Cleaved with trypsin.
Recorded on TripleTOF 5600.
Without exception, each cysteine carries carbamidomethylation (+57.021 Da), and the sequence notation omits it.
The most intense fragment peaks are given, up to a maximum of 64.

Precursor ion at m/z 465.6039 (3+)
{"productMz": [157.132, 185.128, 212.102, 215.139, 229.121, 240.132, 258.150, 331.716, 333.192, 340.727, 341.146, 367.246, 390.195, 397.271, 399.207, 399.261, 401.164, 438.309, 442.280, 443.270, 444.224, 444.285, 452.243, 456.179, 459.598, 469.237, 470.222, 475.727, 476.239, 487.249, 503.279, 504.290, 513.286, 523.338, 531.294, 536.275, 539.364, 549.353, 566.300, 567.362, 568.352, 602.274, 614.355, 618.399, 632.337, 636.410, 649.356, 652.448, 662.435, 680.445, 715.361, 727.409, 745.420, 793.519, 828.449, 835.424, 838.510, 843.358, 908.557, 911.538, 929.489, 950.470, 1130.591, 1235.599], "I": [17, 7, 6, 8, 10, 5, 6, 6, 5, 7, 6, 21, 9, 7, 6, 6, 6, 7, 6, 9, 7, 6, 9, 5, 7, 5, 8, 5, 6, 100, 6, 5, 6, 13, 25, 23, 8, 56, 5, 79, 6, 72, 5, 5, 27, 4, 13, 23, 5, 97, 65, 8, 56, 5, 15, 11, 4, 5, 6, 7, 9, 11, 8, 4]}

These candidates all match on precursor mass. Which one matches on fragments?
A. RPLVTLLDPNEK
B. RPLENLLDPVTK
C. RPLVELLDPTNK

A, i.e. RPLVTLLDPNEK. The b and y ion matches total 13 for A, 2 for B and 2 for C.

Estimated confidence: 0.99
Identified fragments: 390.195 -> y3 | 487.249 -> y4 | 602.274 -> y5 | 715.361 -> y6 | 828.449 -> y7 | 929.489 -> y8 | 367.246 -> b3 | 567.362 -> b5 | 680.445 -> b6 | 340.727 -> b6 2+ | 793.519 -> b7 | 397.271 -> b7 2+ | 908.557 -> b8 | 258.150 -> y2-H2O | 469.237 -> y4-H2O | 470.222 -> y4-NH3 | 549.353 -> b5-H2O | 662.435 -> b6-H2O | 331.716 -> b6-H2O 2+ | 539.364 -> a5 | 652.448 -> a6 | 459.598 -> prec-H2O 3+ | 212.102 -> internal PN | 215.139 -> internal TL | 341.146 -> internal PNE